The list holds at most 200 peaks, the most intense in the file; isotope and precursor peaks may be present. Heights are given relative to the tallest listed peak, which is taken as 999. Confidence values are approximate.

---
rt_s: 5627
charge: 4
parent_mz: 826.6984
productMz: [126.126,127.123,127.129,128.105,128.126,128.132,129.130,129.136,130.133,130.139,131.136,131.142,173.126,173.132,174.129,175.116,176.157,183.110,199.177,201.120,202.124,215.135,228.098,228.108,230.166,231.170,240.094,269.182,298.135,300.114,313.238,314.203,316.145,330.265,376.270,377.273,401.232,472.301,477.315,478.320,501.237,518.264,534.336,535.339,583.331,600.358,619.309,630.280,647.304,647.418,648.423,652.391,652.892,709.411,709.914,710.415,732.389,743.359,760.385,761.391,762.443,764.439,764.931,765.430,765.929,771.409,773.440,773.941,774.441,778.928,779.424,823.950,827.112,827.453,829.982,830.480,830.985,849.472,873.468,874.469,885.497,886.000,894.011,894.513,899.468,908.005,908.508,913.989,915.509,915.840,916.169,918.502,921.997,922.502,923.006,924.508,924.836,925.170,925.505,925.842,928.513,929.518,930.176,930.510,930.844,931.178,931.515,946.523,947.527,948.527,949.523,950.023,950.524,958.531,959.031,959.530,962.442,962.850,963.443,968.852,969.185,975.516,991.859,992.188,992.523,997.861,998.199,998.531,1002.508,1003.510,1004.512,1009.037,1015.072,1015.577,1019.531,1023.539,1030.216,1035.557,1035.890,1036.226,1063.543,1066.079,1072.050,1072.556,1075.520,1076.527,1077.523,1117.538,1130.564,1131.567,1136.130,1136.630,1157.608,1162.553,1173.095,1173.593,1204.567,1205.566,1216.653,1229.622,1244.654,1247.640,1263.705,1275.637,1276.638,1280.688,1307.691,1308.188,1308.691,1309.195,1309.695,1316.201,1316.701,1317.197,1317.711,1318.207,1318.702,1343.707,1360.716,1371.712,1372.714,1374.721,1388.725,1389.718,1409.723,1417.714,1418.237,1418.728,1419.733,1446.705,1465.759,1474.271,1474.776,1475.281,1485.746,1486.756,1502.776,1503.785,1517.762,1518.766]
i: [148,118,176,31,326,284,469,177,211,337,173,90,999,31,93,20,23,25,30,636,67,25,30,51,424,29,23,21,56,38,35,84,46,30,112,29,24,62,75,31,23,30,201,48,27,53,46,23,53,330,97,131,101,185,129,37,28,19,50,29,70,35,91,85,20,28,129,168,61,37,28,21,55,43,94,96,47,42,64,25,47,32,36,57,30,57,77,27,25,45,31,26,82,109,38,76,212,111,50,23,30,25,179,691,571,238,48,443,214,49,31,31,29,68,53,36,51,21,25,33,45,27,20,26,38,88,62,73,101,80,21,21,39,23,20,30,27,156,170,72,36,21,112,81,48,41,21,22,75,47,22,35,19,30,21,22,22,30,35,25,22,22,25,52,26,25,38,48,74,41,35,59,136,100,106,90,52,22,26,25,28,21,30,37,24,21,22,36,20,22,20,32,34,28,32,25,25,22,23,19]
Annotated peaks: 376.270 y_1 +K(+229.16), 477.315 y_2 +T, 534.336 y_3 +G, 647.418 y_4 +L, 762.443 y_5 +D, 849.472 y_6 +S, 946.523 y_7 +P, 652.391 y_8++ +K(+229.16), 709.411 y_9++ +N, 773.440 y_10++ +Q, 829.982 y_11++ +L, 894.011 y_12++ +Q, 958.531 y_13++ +E, 1015.072 y_14++ +I, 1136.130 y_16++ +EL, 930.176 y_20+++, 201.120 b_2 +SL, 314.203 b_3 +L, 401.232 b_4 +S, 1162.553 b_10, 1275.637 b_11 +L, 1388.725 b_12 +I, 1517.762 b_13 +E, 928.513 y_7-H2O, 764.439 y_10-H2O++, 764.931 y_10-NH3++, 885.497 y_12-NH3++, 183.110 b_2-H2O, 173.126 a_2, 1247.640 a_11, 1360.716 a_12, 298.135 internal LSD-H2O, 300.114 internal SDP, 316.145 internal LSD, 472.301 internal NK(+229.16), 518.264 internal PTYR, 600.358 internal QNK(+229.16), 647.304 internal PTYRE, 760.385 internal PTYREL, 230.166 tag ion, 126.126 tag reporter, 127.123 tag reporter, 127.129 tag reporter, 128.126 tag reporter, 128.132 tag reporter, 129.130 tag reporter, 129.136 tag reporter, 130.133 tag reporter, 130.139 tag reporter, 131.136 tag reporter, 131.142 tag reporter, 174.129 a_2 isotope, 202.124 b_2 isotope, 231.170 tag ion isotope, 377.273 y_1 isotope, 478.320 y_2 isotope, 535.339 y_3 isotope, 648.423 y_4 isotope, 652.892 y_8++ isotope, 709.914 y_9++ isotope, 710.415 y_9++ 2nd isotope, 761.391 internal PTYREL isotope, 765.430 y_10-NH3++ isotope, 765.929 y_10-NH3++ 2nd isotope, 773.941 y_10++ isotope, 774.441 y_10++ 2nd isotope, 830.480 y_11++ isotope, 830.985 y_11++ 2nd isotope, 886.000 y_12-NH3++ isotope, 894.513 y_12++ isotope, 929.518 y_7-H2O isotope, 947.527 y_7 isotope, 948.527 y_7 2nd isotope, 949.523 y_7 3rd isotope, 959.031 y_13++ isotope, 959.530 y_13++ 2nd isotope, 1015.577 y_14++ isotope, 1136.630 y_16++ isotope, 1276.638 b_11 isotope, 1389.718 b_12 isotope, 1518.766 b_13 isotope
ID: SLLSDPTYRELIEQLQNK(+229.16)PSDLGTK(+229.16)
Estimated confidence: confident
Formula: C140[13C]8H245N35[15N]2O47
Mass error: -14.6 ppm
Matched intensity: 59%
Bond coverage: 20 of 24
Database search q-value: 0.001
Source protein: Stress-induced-phosphoprotein 1 (Stip1, Q60864)
Location: 145-169
Residues whose order the peaks leave open: S1-L2, P6-R9

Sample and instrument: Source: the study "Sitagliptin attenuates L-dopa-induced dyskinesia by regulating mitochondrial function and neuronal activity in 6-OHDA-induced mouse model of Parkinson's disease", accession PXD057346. Organism: Mus musculus. The sample: run type: fraction series; material: striatum; mixed conditions: vehicle + L-dopa and sitagliptin + L-dopa; fraction: fraction 11. Protease used: trypsin. MS instrument: Orbitrap Exploris 240 | fragmentation: HCD.